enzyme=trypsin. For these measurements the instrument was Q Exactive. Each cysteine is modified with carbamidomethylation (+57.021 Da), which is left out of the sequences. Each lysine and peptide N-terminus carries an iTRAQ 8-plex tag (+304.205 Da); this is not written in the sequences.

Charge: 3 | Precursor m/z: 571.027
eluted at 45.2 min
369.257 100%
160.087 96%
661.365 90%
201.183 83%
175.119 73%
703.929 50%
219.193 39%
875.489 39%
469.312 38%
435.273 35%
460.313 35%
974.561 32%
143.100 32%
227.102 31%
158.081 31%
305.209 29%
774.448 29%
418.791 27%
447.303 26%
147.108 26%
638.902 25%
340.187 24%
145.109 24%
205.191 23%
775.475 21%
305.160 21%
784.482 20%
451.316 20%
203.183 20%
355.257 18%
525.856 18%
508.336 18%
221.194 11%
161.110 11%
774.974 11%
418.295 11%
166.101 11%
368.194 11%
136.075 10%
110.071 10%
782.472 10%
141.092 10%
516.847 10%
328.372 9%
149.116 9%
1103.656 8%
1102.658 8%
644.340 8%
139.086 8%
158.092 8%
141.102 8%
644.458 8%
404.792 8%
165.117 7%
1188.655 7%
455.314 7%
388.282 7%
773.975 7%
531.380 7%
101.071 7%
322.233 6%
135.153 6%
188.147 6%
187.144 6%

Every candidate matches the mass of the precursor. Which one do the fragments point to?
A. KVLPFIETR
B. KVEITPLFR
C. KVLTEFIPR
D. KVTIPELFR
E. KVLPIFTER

Option D. Series b and y, matched ions: 5 for A, 7 for B, 7 for C, 11 for D and 5 for E.

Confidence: very strong
Annotated peaks:
- 175.119: y1
- 435.273: y3
- 661.365: y5
- 774.448: y6
- 875.489: y7
- 974.561: y8
- 369.257: b1^2
- 418.791: b2^2
- 469.312: b3^2
- 525.856: b4^2
- 638.902: b6^2
- 158.092: y1-17
- 305.160: y2-17
- 644.340: y5-17
- 460.313: b3-18^2
- 516.847: b4-18^2
- 227.102: internal PE
- 340.187: internal IPE
- 305.209: cleaved tag